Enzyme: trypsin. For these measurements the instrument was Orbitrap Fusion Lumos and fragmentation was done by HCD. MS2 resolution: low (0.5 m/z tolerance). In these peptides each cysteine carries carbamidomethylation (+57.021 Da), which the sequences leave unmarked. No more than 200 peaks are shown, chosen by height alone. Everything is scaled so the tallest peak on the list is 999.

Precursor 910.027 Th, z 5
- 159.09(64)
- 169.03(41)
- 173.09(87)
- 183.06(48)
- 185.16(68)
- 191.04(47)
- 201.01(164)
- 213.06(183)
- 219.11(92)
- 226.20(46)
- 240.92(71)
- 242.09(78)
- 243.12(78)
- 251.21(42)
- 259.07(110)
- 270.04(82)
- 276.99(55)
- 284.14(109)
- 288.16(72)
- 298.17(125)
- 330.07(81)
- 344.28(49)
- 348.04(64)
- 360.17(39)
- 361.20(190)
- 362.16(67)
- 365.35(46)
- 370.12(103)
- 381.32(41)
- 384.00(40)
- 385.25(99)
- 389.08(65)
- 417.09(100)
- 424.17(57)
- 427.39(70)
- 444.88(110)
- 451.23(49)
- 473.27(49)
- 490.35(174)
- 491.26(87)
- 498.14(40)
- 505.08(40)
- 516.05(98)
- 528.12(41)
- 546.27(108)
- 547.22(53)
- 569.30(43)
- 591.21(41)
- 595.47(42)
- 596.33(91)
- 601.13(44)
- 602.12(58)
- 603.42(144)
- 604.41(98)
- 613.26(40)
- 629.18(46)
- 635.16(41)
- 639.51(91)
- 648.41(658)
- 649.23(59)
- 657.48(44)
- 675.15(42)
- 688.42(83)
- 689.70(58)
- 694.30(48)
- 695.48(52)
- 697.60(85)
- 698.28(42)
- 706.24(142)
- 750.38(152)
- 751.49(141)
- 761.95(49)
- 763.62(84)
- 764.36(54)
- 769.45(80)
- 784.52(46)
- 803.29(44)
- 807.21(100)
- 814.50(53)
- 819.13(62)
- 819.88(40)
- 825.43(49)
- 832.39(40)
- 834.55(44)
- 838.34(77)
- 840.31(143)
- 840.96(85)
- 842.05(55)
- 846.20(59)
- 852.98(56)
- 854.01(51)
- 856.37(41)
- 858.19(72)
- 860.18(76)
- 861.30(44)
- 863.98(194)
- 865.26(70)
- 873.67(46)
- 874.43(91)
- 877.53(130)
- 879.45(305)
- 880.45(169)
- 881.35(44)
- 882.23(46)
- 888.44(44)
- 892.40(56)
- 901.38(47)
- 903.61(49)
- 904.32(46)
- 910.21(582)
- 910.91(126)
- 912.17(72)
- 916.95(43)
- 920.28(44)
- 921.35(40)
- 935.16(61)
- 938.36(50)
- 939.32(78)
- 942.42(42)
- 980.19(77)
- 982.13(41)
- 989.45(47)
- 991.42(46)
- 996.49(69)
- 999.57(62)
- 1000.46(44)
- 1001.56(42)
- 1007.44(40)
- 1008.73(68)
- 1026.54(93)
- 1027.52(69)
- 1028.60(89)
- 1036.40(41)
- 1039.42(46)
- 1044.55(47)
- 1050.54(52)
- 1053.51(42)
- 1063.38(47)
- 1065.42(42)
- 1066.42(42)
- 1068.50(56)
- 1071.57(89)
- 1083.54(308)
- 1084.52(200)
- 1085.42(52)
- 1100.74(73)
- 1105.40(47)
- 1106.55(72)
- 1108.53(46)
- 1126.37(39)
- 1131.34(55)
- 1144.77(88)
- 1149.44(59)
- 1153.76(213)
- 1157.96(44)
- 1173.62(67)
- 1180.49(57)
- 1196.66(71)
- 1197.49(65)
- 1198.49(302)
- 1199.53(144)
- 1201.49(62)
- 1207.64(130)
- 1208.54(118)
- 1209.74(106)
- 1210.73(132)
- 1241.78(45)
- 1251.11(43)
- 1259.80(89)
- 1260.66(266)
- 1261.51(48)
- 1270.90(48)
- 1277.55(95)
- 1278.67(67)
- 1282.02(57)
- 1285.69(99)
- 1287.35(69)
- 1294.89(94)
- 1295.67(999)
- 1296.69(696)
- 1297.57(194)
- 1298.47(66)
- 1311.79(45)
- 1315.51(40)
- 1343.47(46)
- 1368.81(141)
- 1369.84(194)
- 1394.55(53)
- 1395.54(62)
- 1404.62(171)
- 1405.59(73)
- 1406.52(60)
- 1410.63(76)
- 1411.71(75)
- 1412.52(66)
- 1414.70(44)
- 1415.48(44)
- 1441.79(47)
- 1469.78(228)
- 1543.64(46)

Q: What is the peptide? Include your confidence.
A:
1) KLKPESMYETWEDDMDGIHIVAFAEEADPDGFEFLETLK | 99%

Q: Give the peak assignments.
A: 159.09 -> imm W | 361.20 -> y3 | 362.16 -> y3 13C | 370.12 -> b3 | 490.35 -> y4 | 596.33 -> b5 | 603.42 -> y5 | 648.41 -> y11++ | 697.60 -> b11++ | 750.38 -> y6 | 807.21 -> b20+++ | 814.50 -> b7 | 840.31 -> b21+++ | 863.98 -> b22+++ | 879.45 -> y7 | 880.45 -> y7 13C | 1026.54 -> y8 | 1027.52 -> y8 13C | 1028.60 -> b17++ | 1083.54 -> y9 | 1084.52 -> y9 13C | 1106.55 -> b9 | 1153.76 -> b19++ | 1198.49 -> y10 | 1199.53 -> y10 13C | 1207.64 -> b10 | 1208.54 -> b10 13C | 1259.80 -> b21++ | 1295.67 -> y11 | 1296.69 -> y11 13C | 1368.81 -> b23++ | 1404.62 -> b24++ | 1410.63 -> y12 | 1411.71 -> y12 13C

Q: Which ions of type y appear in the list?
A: y3, y4, y5, y6, y7, y8, y9, y10, y11 and y12.

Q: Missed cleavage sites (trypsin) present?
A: Uncut after K1; total 1.